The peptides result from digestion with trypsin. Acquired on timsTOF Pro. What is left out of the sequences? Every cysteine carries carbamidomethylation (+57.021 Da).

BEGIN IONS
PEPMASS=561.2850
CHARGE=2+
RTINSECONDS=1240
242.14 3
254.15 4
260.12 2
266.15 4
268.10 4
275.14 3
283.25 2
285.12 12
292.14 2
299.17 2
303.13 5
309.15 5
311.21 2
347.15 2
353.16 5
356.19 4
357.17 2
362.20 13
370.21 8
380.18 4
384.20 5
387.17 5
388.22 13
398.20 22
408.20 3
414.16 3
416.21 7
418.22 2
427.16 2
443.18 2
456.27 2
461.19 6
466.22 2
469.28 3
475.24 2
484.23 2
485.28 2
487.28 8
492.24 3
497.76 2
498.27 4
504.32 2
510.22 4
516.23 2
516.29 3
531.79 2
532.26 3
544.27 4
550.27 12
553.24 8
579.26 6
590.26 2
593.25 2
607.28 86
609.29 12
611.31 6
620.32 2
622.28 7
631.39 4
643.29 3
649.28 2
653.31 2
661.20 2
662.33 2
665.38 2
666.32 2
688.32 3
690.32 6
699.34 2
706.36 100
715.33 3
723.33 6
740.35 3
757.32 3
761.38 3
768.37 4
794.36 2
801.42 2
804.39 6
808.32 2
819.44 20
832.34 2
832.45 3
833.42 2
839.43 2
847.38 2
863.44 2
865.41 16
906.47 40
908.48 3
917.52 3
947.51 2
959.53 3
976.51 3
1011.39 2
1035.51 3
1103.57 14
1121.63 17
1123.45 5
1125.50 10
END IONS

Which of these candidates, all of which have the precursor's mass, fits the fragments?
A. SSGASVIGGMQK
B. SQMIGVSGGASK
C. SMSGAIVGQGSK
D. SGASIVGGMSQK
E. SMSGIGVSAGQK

D (SGASIVGGMSQK). Matched b and y ions by option: 3 for A, 3 for B, 0 for C, 8 for D and 0 for E.

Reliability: very high, 99%
Ions assigned: 285.12 -> b4-H2O | 303.13 -> b4 | 362.20 -> y3 | 398.20 -> b5-H2O | 416.21 -> b5 | 475.24 -> y4-H2O | 532.26 -> y5-H2O | 550.27 -> y5 | 590.26 -> y6-NH3 | 607.28 -> y6 | 611.31 -> b8-H2O | 706.36 -> y7 | 801.42 -> y8-H2O | 819.44 -> y8 | 906.47 -> y9